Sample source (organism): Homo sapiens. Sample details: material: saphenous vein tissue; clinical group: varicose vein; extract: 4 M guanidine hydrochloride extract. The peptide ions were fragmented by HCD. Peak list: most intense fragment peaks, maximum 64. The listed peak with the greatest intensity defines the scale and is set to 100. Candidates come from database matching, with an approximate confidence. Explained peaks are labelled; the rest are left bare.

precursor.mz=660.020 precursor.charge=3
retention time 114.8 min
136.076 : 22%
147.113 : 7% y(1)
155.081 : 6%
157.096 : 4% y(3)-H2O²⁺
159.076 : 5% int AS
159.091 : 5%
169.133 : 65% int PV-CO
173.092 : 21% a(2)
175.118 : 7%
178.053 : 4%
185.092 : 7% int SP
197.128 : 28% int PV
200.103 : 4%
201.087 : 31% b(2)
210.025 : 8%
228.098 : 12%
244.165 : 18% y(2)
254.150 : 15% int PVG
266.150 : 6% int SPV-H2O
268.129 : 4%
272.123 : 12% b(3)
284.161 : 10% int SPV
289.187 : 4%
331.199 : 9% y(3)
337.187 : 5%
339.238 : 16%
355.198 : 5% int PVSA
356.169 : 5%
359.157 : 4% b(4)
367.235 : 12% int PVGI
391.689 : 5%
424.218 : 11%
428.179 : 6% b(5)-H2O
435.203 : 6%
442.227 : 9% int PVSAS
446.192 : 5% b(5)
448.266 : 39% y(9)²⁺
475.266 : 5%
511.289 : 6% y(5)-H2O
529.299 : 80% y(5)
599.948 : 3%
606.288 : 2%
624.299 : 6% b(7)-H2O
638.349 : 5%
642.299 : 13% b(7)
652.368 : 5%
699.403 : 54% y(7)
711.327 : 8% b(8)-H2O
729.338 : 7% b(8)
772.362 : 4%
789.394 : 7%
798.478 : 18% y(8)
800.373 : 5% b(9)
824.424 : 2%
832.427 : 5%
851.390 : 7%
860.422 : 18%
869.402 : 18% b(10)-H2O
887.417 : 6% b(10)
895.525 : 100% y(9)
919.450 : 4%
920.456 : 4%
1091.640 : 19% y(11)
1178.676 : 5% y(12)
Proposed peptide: AEASSPVSASPVPVGIPTSPK
Match probability: 0.99
Modified residues: none | Monoisotopic mass: 1977.0419 Da | Backbone bonds with an ion: 15 of 20 | Species: Homo sapiens